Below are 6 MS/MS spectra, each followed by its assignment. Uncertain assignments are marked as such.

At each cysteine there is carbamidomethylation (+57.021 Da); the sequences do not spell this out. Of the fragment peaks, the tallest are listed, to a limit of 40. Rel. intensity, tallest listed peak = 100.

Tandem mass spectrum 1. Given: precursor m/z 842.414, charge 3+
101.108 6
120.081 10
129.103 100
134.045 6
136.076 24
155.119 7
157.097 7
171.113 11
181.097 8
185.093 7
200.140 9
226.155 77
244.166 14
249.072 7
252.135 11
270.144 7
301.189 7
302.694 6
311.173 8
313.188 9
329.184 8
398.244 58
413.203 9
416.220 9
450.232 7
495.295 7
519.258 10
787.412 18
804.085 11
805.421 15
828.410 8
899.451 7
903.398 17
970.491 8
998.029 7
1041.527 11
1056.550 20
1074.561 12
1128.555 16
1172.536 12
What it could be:
1) KAESPLSDAAASPKPTAPGPSS[Phospho]PGPK (prob. 75%)
2) KAESPLSDAAASPKPTAPGPS[Phospho]SPGPK (prob. 20%)
Positional isomers that this scan does not fully resolve.
Observed mass: 2524.220 Da
Ion assignments for the leading candidate:
y2 244.166
y3 301.189
y4 398.244
y9 903.398
y12 1172.536
b2 200.140
b3 329.184
b4 416.220
b8 828.410
b9 899.451
b9²⁺ 450.232
b10 970.491
b11 1041.527
b12 1128.555
y1-H2O 129.103
y2-H2O 226.155
y9-H3PO4 805.421
y12-H3PO4 1074.561
b3-H2O 311.173
a1 101.108
int(PGP) 252.135
int(PTA) 270.144
int(SPK) 313.188
int(PLSD) 413.203
int(PKPTA) 495.295

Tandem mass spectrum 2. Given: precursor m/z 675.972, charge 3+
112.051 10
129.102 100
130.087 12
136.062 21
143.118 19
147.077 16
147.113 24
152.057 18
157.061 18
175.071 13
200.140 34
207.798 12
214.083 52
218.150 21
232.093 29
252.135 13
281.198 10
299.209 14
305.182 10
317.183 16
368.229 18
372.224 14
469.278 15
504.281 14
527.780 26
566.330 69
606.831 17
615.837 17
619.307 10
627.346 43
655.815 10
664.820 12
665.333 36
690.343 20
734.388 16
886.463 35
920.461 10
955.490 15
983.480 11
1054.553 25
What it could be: unassigned
Observed mass: 2024.894 Da

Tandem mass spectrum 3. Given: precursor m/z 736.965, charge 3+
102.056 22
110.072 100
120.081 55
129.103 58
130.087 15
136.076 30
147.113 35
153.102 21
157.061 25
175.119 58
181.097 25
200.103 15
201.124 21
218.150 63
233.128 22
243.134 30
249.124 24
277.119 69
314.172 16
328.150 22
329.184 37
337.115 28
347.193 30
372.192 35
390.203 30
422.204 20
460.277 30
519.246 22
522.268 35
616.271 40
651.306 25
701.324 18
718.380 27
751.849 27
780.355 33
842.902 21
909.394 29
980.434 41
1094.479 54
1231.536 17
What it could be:
1) AS[Phospho]STS[Phospho]LTGLHNAEEEAFER (prob. 40%)
2) ASS[Phospho]TS[Phospho]LTGLHNAEEEAFER (prob. 30%)
3) ASST[Phospho]S[Phospho]LTGLHNAEEEAFER (prob. 10%)
4) AS[Phospho]S[Phospho]TSLTGLHNAEEEAFER (prob. 5%)
Positional isomers that this scan does not fully resolve.
Observed mass: 2207.873 Da
Ion assignments for the leading candidate:
y1 175.119
y4 522.268
y5 651.306
y6 780.355
y7 909.394
y8 980.434
y9 1094.479
y10 1231.536
y10²⁺ 616.271
y12²⁺ 701.324
y13²⁺ 751.849
y15-H3PO4²⁺ 842.902
int(FE-CO) 249.124
int(FE) 277.119
immonium E 102.056
immonium H 110.072
immonium F 120.081

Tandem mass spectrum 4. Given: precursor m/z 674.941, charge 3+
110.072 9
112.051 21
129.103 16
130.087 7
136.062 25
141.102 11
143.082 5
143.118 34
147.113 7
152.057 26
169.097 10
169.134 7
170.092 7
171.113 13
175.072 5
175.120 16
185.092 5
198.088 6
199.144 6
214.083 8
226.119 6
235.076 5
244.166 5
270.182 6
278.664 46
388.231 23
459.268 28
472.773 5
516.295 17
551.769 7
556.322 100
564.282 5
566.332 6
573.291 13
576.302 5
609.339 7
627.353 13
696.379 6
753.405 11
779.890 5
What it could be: no peptide assigned
Observed mass: 2021.801 Da

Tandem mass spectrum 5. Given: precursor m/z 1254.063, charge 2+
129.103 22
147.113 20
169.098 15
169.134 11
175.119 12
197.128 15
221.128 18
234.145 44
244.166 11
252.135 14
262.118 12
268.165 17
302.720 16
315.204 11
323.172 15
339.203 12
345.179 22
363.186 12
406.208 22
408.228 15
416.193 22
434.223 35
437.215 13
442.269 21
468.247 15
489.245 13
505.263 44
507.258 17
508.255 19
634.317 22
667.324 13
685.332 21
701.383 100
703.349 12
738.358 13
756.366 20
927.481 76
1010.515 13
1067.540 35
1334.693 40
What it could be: no confident match
Observed mass: 2506.111 Da

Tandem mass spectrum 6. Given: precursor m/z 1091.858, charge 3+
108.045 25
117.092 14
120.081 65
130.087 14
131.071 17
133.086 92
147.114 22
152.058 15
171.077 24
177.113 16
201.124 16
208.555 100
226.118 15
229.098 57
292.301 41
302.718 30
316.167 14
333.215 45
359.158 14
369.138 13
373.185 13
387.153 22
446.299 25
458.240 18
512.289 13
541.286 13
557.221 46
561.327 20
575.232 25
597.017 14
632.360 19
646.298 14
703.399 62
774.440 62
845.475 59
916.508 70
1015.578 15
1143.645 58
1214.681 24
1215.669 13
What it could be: unidentified
Observed mass: 3272.552 Da

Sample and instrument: This sample is of Neurospora crassa origin. Mycelia lysed, reduced, alkylated, trypsin digested, C18 desalted; 200 µg peptides enriched for phosphopeptides by Fe3+-NTA IMAC; label-free LC-MS/MS on Q Exactive (HF) for global and phospho-proteome.